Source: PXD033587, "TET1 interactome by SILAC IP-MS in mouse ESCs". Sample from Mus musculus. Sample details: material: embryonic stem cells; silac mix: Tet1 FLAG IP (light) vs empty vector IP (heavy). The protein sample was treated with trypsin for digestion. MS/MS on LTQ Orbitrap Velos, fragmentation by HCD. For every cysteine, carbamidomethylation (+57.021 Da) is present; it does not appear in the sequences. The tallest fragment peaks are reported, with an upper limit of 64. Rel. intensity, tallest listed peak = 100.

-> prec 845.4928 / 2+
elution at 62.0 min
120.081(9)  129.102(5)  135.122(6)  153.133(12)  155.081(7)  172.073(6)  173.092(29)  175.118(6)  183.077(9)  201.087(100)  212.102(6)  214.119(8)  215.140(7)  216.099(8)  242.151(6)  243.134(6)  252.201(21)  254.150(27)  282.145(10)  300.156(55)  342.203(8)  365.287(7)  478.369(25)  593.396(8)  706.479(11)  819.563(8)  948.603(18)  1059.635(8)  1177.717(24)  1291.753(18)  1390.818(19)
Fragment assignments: 153.133 y1+, 252.201 y2+, 365.287 y3+, 478.369 y4+, 593.396 y5+, 706.479 y6+, 819.563 y7+, 948.603 y8+, 1177.717 y10+, 1291.753 y11+, 1390.818 y12+, 201.087 b2+, 300.156 b3+, 135.122 y1-H2O+, 1059.635 y9-NH3+, 183.077 b2-H2O+, 282.145 b3-H2O+, 173.092 a2+, 214.119 int VN, 215.140 int EL-CO, 216.099 int NT, 243.134 int EL, 342.203 int LLD
Assignment: EAVVNTQELLDLLVK[Label:13C(6)] - very strong, 99%
Molecular formula: C69[13C]6H130N18O25
Explained intensity: 86%
Bonds covered: 12 of 14
Protein: Pre-mRNA-processing-splicing factor 8 (Prpf8, Q99PV0)
Position in protein: 1276-1290
Residues the ladder does not order: E1-A2, T6-Q7